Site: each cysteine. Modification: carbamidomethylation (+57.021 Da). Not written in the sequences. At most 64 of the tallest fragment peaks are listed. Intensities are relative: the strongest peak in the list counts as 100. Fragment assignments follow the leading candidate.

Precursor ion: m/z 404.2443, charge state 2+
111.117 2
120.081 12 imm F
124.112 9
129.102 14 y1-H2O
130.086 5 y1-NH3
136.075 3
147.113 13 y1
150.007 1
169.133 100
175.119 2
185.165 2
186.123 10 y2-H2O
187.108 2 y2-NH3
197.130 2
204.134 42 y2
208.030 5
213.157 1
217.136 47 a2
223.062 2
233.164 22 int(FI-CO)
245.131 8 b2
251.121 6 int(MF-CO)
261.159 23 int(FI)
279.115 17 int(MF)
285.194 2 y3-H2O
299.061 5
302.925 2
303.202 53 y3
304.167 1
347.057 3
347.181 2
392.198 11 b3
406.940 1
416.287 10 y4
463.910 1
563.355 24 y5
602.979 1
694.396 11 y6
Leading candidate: LMFIVGK
How sure: 99%
Modifications: none; Elemental formula: C39H66N8O8S; Calculated monoisotopic mass: 806.4724 Da; Intensity explained: 69%; Bond coverage: 6 of 6; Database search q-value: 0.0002; Measured neutral mass: 806.474 Da

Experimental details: Enzyme: trypsin. The mass spectrometer used was Q Exactive, with HCD as the fragmentation method.